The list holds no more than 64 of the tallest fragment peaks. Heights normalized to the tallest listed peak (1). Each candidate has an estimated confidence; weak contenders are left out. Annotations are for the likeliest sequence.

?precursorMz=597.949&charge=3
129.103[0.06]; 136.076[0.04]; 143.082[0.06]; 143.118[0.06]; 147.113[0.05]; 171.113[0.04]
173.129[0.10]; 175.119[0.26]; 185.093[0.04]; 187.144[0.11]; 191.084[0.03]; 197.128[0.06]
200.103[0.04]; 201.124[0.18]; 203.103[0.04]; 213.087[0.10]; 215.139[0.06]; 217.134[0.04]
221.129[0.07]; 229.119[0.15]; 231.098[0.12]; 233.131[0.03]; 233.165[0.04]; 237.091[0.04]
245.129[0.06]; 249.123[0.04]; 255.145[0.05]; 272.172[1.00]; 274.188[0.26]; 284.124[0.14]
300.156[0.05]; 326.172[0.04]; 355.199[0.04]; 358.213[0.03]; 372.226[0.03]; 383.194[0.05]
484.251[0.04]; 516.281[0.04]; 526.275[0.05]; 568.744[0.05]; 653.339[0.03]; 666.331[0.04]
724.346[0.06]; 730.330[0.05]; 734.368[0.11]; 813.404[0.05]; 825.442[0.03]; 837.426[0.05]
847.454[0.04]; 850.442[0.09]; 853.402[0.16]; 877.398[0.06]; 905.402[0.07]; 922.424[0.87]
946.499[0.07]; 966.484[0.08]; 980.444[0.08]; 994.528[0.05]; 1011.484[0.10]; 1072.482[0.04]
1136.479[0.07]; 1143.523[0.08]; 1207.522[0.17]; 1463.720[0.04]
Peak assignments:
- y1 +R, 175.119
- y2 +V, 274.188
- y4 +HD, 526.275
- y6 +GM(+15.99), 730.330
- y7 +F, 877.398
- y10 +GSD, 1136.479
- y10²⁺, 568.744
- y11 +A, 1207.522
- b2 +AA, 143.082
- y6-CH4SO, 666.331
- y7-CH4SO, 813.404
- y10-CH4SO, 1072.482
- y11-CH4SO, 1143.523
Putative peptide: AALTEVAGSDFGM(+15.99)HDVR
Match confidence: 99%
Monoisotopic mass: 1790.8257 Da
Share of listed intensity explained: 20%
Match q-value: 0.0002
Taxon: Streptomyces rimosus
Precursor neutral mass: 1790.825 Da
Stretches of unproven order: L3-V6, G8-D10, G12-M13, H14-D15

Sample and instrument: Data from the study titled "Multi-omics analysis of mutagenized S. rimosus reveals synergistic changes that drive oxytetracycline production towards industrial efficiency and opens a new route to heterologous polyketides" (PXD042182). The sample under study is from Streptomyces rimosus subsp. rimosus. The sample: material: cells. The peptides result from digestion with trypsin. Data acquired on Q Exactive HF. Note that fragments of known charge are reported as if singly charged.